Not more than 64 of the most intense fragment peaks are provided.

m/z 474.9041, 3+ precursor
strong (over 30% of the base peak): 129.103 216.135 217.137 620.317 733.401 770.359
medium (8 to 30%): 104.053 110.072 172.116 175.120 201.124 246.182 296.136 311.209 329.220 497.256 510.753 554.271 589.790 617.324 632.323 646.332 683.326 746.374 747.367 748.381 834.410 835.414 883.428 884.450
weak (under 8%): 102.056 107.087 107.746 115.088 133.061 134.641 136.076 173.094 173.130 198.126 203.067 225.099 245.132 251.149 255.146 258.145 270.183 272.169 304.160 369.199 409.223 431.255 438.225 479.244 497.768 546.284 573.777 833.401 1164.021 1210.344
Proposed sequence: MIASHLSGEQGHR
Assignment confidence: 0.99
Formula: C58H95N21O19S; Calculated mass: 1421.6834 Da; Error: +5.0 ppm; Share of listed intensity explained: 34%; Cleavages seen: 10 of 12; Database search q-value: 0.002; Measured neutral mass: 1421.690 Da; Cleavage: one end was not made by the enzyme; Residues whose order the peaks leave open: G8-E9, G11-H12
Explained peaks:
m/z 102.056: imm(E)
m/z 104.053: imm(M)
m/z 110.072: imm(H)
m/z 175.120: y1
m/z 217.137: a2
m/z 245.132: b2
m/z 258.145: internal-LSG
m/z 296.136: internal-ASH
m/z 369.199: y3
m/z 409.223: internal-IASH
m/z 497.256: y4
m/z 510.753: y9²⁺
m/z 554.271: y10²⁺
m/z 589.790: y11²⁺
m/z 646.332: y12²⁺
m/z 683.326: y6
m/z 770.359: y7
m/z 883.428: y8

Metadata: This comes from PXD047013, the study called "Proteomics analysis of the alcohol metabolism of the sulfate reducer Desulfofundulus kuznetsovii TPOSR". The biological material was derived from Desulfofundulus sp. TPOSR. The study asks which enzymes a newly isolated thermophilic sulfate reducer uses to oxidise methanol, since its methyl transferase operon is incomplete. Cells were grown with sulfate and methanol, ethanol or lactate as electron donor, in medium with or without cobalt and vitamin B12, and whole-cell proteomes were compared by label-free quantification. Sample conditions: strain: TPOSR (DSM 110707); genome: GCF_011393055.1; material: cells; treatment: lactate (20 mM) as electron donor; time: mid-exponential phase. Protein cleavage by trypsin. Acquisition: HCD on Orbitrap Exploris 480.